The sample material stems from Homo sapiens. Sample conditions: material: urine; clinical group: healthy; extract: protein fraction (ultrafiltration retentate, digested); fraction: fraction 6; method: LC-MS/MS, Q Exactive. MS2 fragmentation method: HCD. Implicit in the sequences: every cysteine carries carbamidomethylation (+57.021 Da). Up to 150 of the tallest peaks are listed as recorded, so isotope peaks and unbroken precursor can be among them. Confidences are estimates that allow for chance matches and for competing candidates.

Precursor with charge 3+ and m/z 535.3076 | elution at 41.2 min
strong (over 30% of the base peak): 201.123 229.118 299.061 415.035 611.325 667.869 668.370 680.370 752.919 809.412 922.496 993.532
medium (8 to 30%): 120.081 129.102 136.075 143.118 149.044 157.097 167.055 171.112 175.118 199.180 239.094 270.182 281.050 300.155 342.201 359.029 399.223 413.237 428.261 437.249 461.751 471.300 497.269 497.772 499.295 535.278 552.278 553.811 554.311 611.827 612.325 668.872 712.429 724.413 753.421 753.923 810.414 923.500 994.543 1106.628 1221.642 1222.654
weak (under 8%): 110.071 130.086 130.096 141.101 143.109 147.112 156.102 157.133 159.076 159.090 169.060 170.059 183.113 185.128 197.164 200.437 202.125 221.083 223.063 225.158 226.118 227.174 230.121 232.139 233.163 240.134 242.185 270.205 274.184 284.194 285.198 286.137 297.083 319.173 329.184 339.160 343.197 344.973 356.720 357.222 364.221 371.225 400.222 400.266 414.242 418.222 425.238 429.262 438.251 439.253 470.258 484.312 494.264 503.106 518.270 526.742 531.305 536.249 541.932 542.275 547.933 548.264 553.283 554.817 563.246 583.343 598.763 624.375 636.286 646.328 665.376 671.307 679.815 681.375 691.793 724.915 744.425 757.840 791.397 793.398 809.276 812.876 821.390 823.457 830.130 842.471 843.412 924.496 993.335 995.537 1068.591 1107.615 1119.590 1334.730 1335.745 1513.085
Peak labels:
- 129.102: a2
- 136.075: Imm-Y
- 143.118: int GL-CO
- 157.097: b2
- 157.133: int LA-CO
- 171.112: int GL
- 175.118: y1
- 185.128: int LA
- 199.180: int LL-CO
- 201.123: int LD-CO
- 202.125: int LD-CO+i
- 227.174: int LL
- 229.118: int LD
- 230.121: int LD+i
- 242.185: a3
- 270.182: b3
- 274.184: y2
- 284.194: int GLL
- 285.198: int GLL+i
- 300.155: int DLA
- 342.201: int LLD
- 371.225: int LEK
- 399.223: int GLLD
- 413.237: int LDLA
- 414.242: int LDLA+i
- 437.249: y3
- 438.251: y3+i
- 439.253: y3+2i
- 461.751: y7(2+)
- 497.269: y8(2+)
- 497.772: y8(2+)+i
- 552.278: y4
- 553.283: y4+i
- 553.811: y9(2+)
- 554.311: y9(2+)+i
- 554.817: y9(2+)+2i
- 611.325: y10(2+)
- 611.827: y10(2+)+i
- 612.325: y10(2+)+2i
- 667.869: y11(2+)
- 668.370: y11(2+)+i
- 668.872: y11(2+)+2i
- 680.370: y5
- 681.375: y5+i
- 724.413: y12(2+)
- 724.915: y12(2+)+i
- 752.919: y13(2+)
- 753.421: y13(2+)+i
- 753.923: y13(2+)+2i
- 791.397: y6-H2O
- 809.412: y6
- 810.414: y6+i
- 922.496: y7
- 923.500: y7+i
- 924.496: y7+2i
- 993.532: y8
- 994.543: y8+i
- 1221.642: y10
- 1222.654: y10+i
- 1334.730: y11
- 1335.745: y11+i
Match: VGLLDLALEKDYVR
Reliability: 0.99
Precursor mass error: +1.8 ppm
Explained intensity: 67%
Bond coverage: 13 of 13
Protein: Alpha-amylase 2B (AMY2B, P19961)
Position in protein: 178-191
Taxon: Homo sapiens
Observed mass: 1602.901 Da
Stretches of unproven order: none